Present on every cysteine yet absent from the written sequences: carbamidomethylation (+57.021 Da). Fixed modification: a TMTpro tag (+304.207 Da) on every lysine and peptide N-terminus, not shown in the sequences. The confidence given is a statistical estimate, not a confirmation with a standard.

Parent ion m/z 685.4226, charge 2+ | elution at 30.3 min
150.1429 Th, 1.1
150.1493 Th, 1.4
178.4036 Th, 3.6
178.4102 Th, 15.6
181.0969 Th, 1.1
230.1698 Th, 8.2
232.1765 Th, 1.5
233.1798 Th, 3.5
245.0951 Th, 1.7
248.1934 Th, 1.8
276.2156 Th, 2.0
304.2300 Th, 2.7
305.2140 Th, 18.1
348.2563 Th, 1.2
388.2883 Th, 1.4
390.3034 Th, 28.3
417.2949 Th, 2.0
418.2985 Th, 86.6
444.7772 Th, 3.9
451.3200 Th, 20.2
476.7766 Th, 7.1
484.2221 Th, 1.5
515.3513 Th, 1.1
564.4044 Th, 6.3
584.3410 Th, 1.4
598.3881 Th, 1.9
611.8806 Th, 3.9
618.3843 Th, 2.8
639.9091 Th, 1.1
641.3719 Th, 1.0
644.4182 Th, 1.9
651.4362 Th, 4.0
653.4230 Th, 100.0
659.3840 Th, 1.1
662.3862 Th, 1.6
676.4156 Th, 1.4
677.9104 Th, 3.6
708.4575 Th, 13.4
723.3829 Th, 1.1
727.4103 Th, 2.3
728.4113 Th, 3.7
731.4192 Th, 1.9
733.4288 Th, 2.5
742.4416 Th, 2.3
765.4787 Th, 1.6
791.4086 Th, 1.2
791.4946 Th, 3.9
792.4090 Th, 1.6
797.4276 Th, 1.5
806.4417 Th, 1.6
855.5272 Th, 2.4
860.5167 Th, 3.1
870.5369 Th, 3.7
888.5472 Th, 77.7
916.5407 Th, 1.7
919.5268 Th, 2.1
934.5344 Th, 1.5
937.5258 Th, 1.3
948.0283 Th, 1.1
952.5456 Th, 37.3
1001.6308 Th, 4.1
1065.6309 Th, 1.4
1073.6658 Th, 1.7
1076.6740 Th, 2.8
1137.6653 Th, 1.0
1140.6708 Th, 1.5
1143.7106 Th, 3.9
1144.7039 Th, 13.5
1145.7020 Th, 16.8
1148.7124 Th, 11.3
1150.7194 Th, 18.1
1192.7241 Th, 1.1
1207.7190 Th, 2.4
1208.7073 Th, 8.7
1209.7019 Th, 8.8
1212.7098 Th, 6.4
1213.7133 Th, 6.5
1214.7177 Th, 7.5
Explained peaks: 451.3200 [y1+]; 564.4044 [y2+]; 651.4362 [y3+]; 708.4575 [y4+]; 952.5456 [y6+]; 476.7766 [y6++]; 418.2985 [b1+]; 515.3513 [b2+]; 662.3862 [b3+]; 806.4417 [b5+]; 919.5268 [b6+]; 791.4946 [y5-CH4SO+]; 888.5472 [y6-CH4SO+]; 934.5344 [y6-H2O+]; 444.7772 [y6-CH4SO++]; 598.3881 [b3-CH4SO+]; 742.4416 [b5-CH4SO+]; 855.5272 [b6-CH4SO+]; 390.3034 [a1+]; 653.4230 [p-CH4SO++]; 676.4156 [p-H2O++]; 305.2140 [intact tag]
Ranking: {"LPM[Oxidation]GSIK": "near certain, 99%"}
Calculated mass: 1368.8296 Da | Precursor mass error: +0.8 ppm | Matched intensity: 67% | Bond coverage: 6 of 6 | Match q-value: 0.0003 | Organism: Homo sapiens | Order not shown by the fragments: none

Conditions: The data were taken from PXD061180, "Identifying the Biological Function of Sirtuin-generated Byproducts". Species of origin: Homo sapiens. The peptides result from digestion with trypsin. Mass spectrometer Orbitrap Fusion Lumos, fragmentation HCD.